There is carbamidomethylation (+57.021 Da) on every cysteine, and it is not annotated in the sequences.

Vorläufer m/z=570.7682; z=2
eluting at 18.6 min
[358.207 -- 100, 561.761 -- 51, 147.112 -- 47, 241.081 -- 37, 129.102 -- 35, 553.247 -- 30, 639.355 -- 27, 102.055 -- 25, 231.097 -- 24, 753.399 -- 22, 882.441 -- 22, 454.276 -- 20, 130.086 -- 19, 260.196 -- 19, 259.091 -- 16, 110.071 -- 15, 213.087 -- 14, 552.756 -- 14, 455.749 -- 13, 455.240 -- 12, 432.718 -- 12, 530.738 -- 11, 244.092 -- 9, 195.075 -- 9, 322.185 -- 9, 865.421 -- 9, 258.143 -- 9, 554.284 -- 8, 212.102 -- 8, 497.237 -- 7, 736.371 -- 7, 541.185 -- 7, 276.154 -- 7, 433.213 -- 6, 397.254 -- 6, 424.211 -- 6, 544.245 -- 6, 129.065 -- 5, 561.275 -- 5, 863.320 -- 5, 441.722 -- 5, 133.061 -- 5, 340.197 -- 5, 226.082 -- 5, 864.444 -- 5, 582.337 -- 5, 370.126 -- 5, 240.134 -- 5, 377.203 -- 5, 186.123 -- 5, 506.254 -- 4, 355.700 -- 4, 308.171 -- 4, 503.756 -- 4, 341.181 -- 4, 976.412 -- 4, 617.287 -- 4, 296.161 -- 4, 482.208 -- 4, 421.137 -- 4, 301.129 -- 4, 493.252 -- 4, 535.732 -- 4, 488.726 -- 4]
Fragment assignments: 147.112 (y1 +K), 260.196 (y2 +L), 397.254 (y3 +H), 454.276 (y4 +G), 582.337 (y5 +Q), 639.355 (y6 +G), 753.399 (y7 +N), 377.203 (y7++), 882.441 (y8 +E), 441.722 (y8++), 259.091 (b2 +EE), 129.102 (y1-H2O), 130.086 (y1-NH3), 736.371 (y7-NH3), 865.421 (y8-NH3), 432.718 (y8-H2O++), 433.213 (y8-NH3++), 497.237 (y9-H2O++), 241.081 (b2-H2O), 370.126 (b3-H2O), 541.185 (b5-H2O), 863.320 (b8-H2O), 976.412 (b9-H2O), 102.055 (a1), 231.097 (a2), 561.761 (parent-H2O++), 226.082 (int. EN-H2O), 244.092 (int. EN), 308.171 (int. GHL), 110.071 (H immonium)
Candidate peptides: {"EEENGQGHLK": "99%"}
Formula: C46H73N15O19 | Precursor error: +1.0 ppm | Explained intensity: 59% | Backbone bonds with an ion: 8 of 9 | Protein match: Phosphorylated adapter RNA export protein (PHAX, Q9H814) | Precursor neutral mass: 1139.522 Da

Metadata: Biological source: Homo sapiens. Protease: trypsin. Method used for fragmentation: HCD.